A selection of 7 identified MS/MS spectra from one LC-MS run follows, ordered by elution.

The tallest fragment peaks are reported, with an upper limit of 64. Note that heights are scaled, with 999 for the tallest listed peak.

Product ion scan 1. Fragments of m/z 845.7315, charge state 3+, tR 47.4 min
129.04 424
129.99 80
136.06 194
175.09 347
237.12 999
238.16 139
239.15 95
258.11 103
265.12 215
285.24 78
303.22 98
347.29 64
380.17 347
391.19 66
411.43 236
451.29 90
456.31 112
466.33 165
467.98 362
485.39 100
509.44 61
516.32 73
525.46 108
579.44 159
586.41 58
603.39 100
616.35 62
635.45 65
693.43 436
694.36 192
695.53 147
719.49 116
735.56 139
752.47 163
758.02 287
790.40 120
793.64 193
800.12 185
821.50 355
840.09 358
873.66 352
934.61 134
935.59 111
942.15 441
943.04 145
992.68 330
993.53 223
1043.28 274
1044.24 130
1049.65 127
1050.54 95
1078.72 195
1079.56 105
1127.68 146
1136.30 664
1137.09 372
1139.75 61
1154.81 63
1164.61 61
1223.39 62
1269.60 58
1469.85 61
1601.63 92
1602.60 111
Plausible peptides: {"TYDATTHFETTCDDIKNIYKR": "90%"}
Organism: Homo sapiens; Precursor neutral mass: 2534.173 Da
Marked peaks: 136.06 (immonium Y), 175.09 (y1), 237.12 (a2), 265.12 (b2), 285.24 (y2-H2O), 303.22 (y2), 347.29 (y5^2), 380.17 (b3), 411.43 (y6^2), 451.29 (b4), 466.33 (y3), 467.98 (y7^2), 516.32 (y8-H2O^2), 525.46 (y8^2), 579.44 (y4), 693.43 (y5), 694.36 (y5 13C), 719.49 (y18^3), 735.56 (y12^2), 758.02 (y19^3), 790.40 (b7), 800.12 (y13^2), 821.50 (y6), 840.09 (precursor-H2O^3), 873.66 (y14^2), 934.61 (y7), 942.15 (y15^2), 992.68 (y16^2), 1043.28 (y17^2), 1049.65 (y8), 1050.54 (y8 13C), 1078.72 (y18^2), 1136.30 (y19^2), 1164.61 (y9), 1469.85 (y12), 1601.63 (b14), 1602.60 (b14 13C)

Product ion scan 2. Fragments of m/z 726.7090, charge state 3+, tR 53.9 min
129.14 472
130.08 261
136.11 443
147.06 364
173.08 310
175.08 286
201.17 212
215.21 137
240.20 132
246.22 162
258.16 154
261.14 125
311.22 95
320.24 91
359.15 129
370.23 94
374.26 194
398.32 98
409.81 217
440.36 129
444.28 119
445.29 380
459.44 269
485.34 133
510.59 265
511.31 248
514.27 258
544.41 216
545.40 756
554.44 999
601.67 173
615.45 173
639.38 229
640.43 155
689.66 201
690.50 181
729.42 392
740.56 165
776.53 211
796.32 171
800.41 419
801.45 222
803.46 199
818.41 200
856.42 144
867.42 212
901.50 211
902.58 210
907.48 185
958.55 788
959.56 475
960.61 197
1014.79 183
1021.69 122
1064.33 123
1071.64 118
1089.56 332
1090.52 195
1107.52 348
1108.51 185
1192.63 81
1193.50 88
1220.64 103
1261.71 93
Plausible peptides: {"HFREFTVCSIGTANAVAGAVK": "90%"}
Organism: Homo sapiens; Precursor neutral mass: 2177.105 Da
Marked peaks: 129.14 (y1-H2O), 147.06 (y1), 246.22 (y2), 359.15 (b5^2), 374.26 (y4), 409.81 (b6^2), 445.29 (y5), 459.44 (b7^2), 544.41 (y6), 554.44 (b9^2), 615.45 (y7), 639.38 (b11^2), 729.42 (y8), 800.41 (y9), 801.45 (y9 13C), 818.41 (b6), 867.42 (b16^2), 901.50 (y10), 958.55 (y11), 959.56 (y11 13C), 1071.64 (y12), 1089.56 (b9-H2O), 1107.52 (b9), 1108.51 (b9 13C), 1220.64 (b10), 1261.71 (y14)

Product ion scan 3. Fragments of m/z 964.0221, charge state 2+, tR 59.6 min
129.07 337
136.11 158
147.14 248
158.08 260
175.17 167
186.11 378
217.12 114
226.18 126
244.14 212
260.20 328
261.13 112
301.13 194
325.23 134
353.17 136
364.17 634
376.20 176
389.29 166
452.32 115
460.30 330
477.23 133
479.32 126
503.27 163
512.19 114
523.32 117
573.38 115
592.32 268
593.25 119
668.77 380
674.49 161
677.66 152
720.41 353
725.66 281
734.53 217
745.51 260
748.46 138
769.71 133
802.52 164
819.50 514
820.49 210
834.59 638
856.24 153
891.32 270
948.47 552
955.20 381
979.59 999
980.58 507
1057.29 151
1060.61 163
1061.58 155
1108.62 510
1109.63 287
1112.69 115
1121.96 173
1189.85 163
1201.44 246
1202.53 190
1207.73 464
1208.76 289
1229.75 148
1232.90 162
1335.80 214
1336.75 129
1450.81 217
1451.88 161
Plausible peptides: {"LCFLDKVEPHATIAEIK": "90%"}
Organism: Homo sapiens; Precursor neutral mass: 1926.030 Da
Marked peaks: 129.07 (y1-H2O), 147.14 (y1), 217.12 (b2), 260.20 (y2), 364.17 (b3), 389.29 (y3), 460.30 (y4), 477.23 (b4), 523.32 (b9^2), 573.38 (y5), 592.32 (b5), 593.25 (b5 13C), 674.49 (y6), 720.41 (b6), 734.53 (b13^2), 745.51 (y7), 802.52 (b7-NH3), 819.50 (b7), 820.49 (b7 13C), 834.59 (b15^2), 856.24 (y15^2), 948.47 (b8), 955.20 (precursor-H2O^2), 979.59 (y9), 980.58 (y9 13C), 1108.62 (y10), 1109.63 (y10 13C), 1207.73 (y11), 1208.76 (y11 13C), 1335.80 (y12), 1336.75 (y12 13C), 1450.81 (y13), 1451.88 (y13 13C)

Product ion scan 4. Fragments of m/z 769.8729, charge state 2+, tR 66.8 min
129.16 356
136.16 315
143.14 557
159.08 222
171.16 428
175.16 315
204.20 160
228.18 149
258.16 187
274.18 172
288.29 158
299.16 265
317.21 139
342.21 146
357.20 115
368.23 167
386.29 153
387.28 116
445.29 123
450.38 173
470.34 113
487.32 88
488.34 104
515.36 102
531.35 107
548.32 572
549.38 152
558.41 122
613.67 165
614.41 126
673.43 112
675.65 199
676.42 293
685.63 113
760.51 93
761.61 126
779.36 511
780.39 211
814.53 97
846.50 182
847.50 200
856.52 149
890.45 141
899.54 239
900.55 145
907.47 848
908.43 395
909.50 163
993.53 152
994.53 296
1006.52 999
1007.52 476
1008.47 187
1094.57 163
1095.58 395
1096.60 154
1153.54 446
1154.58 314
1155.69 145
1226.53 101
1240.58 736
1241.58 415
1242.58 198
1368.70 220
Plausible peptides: {"GLQSFVQCQPFER": "90%"}
Organism: Homo sapiens; Precursor neutral mass: 1537.731 Da
Marked peaks: 143.14 (a2), 171.16 (b2), 175.16 (y1), 299.16 (b3), 368.23 (b4-H2O), 386.29 (b4), 515.36 (b5-H2O), 531.35 (y4-NH3), 548.32 (y4), 549.38 (y4 13C), 614.41 (b6-H2O), 676.42 (y5), 760.51 (b7), 779.36 (y6), 780.39 (y6 13C), 846.50 (b8-NH3), 890.45 (y7-NH3), 907.47 (y7), 908.43 (y7 13C), 1006.52 (y8), 1007.52 (y8 13C), 1153.54 (y9), 1154.58 (y9 13C), 1240.58 (y10), 1241.58 (y10 13C), 1368.70 (y11)

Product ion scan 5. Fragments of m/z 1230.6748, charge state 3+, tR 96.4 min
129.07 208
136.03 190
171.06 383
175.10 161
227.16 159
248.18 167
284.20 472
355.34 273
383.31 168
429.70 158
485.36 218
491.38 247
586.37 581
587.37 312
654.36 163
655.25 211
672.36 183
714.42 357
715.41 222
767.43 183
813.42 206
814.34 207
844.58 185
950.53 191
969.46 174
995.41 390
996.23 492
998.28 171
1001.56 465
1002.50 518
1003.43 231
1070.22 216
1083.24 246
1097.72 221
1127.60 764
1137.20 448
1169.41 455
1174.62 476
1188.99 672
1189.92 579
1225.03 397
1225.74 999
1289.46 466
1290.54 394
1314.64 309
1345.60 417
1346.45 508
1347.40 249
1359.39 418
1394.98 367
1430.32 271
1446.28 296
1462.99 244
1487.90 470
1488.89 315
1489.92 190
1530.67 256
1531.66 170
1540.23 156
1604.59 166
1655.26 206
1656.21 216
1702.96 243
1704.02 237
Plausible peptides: {"VALVTFNSAAHNKPSLIRDLLDTVLPHLYNETK": "90%"}
Mods: none; Monoisotopic mass: 3688.9941 Da; Organism: Homo sapiens; Precursor neutral mass: 3689.003 Da
Marked peaks: 129.07 (y1-H2O), 136.03 (immonium Y), 171.06 (b2), 248.18 (y2), 284.20 (b3), 355.34 (a4), 383.31 (b4), 491.38 (y4), 654.36 (y5), 767.43 (y6), 814.34 (b8-H2O), 1001.56 (y8), 1169.41 (y20^2), 1188.99 (b22^2), 1225.03 (precursor-H2O^3), 1225.74 (b12), 1314.64 (y11), 1345.60 (b25^2), 1530.67 (y27^2)

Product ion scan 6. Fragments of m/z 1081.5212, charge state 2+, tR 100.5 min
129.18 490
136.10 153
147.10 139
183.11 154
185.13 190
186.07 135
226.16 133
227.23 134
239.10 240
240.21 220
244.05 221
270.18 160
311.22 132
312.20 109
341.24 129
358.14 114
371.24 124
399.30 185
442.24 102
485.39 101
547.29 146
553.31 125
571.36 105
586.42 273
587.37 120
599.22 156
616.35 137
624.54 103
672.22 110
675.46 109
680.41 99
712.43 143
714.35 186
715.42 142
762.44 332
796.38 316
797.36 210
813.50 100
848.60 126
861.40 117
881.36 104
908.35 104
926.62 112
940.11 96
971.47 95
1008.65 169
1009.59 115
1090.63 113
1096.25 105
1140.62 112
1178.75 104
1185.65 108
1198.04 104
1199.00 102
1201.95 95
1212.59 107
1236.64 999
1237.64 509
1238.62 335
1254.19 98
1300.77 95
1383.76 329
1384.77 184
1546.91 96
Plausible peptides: {"LGVENCYFPMFVSQSALEK": "90%"}
Organism: Homo sapiens; Precursor neutral mass: 2161.028 Da
Marked peaks: 129.18 (y1-H2O), 136.10 (immonium Y), 147.10 (y1), 270.18 (b3), 371.24 (a4 or y3-H2O), 399.30 (b4), 442.24 (y4-H2O), 485.39 (a5), 547.29 (y5), 599.22 (b6-NH3), 616.35 (b6), 675.46 (y6), 762.44 (y7), 861.40 (y8), 908.35 (b8-H2O), 1008.65 (y9), 1009.59 (y9 13C), 1236.64 (y11), 1237.64 (y11 13C), 1383.76 (y12), 1384.77 (y12 13C), 1546.91 (y13)

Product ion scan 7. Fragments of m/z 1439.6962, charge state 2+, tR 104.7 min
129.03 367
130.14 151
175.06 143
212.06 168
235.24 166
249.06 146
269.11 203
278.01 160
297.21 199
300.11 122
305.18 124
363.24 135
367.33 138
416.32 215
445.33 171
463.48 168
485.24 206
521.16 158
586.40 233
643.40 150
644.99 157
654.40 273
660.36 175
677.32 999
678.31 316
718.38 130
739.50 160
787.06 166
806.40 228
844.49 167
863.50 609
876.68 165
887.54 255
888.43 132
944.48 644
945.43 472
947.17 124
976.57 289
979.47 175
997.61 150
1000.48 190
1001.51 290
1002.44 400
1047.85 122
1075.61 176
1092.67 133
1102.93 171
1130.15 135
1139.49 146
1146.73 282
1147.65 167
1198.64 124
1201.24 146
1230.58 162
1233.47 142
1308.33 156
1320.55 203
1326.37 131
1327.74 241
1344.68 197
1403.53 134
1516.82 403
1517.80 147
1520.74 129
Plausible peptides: {"SIFGSSNNSFSSFPVSSAVLGEPFQASK": "90%"}
Mods: none; Monoisotopic mass: 2877.3821 Da; Organism: Homo sapiens; Precursor neutral mass: 2877.378 Da
Marked peaks: 129.03 (y1-H2O), 305.18 (y3), 416.32 (y4-NH3), 660.36 (y6-NH3), 677.32 (y6), 678.31 (y6 13C), 806.40 (y7), 863.50 (y8), 976.57 (y9), 1075.61 (y10), 1146.73 (y11), 1147.65 (y11 13C), 1198.64 (b12-NH3), 1344.68 (b13-H2O), 1516.82 (y15), 1517.80 (y15 13C)

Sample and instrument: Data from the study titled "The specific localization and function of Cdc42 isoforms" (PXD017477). Sample species: Homo sapiens. The study asks whether the two splice isoforms of CDC42, the ubiquitous (CDC42u) and the brain isoform (CDC42b), bind different partners. GFP-tagged constitutively active forms of each isoform, and a GFP-only control, were expressed in HEK cells and pulled down with GFP-Trap beads. Co-precipitated proteins were identified by LC-MS/MS with 4 replicates per condition. Recorded for this sample: strain: HEK; material: cell lysate; extract: GFP-Trap immunoprecipitation, on-bead trypsin/LysC digest; time: 2 days after transfection. The digest was prepared with trypsin. The fragmentation method was HCD, and the measurements were made on Orbitrap Fusion. Low-resolution MS/MS; allow 0.5 m/z on fragment masses.